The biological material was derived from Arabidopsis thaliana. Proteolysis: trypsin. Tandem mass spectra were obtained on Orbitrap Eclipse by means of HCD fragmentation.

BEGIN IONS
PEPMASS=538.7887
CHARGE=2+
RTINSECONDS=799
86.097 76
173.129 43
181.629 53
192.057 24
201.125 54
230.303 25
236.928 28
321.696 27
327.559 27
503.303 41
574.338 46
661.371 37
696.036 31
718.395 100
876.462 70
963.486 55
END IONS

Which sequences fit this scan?
LSGTGSAGATVR
P(correct): 0.99

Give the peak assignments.
86.097 Imm-L/I
173.129 a2
201.125 b2
503.303 y5
574.338 y6
661.371 y7
718.395 y8
876.462 y10
963.486 y11

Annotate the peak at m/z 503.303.
You are looking at y5 at m/z 503.303, which corresponds to the last 5 residues (GATVR), charge 1+.